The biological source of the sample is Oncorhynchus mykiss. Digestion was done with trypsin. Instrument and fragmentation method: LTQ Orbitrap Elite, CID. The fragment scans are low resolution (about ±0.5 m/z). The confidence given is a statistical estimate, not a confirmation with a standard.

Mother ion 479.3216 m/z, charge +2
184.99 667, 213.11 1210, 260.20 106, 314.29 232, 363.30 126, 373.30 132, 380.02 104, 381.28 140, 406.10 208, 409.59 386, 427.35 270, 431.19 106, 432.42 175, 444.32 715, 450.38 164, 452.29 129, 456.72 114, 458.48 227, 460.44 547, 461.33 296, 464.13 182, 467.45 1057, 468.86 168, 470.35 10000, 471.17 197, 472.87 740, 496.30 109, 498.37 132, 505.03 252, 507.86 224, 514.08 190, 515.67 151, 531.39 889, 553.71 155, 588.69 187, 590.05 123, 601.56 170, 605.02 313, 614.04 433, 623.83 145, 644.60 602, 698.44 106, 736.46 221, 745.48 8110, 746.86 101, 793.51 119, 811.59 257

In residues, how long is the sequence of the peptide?
Residue count: 9.

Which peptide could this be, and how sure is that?
  VITLASILK (confidence 99%)

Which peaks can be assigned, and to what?
* 213.11 = b2
* 314.29 = b3
* 427.35 = b4
* 460.44 = y4
* 470.35 = parent-H2O²⁺
* 531.39 = y5
* 644.60 = y6
* 745.48 = y7
* 811.59 = b8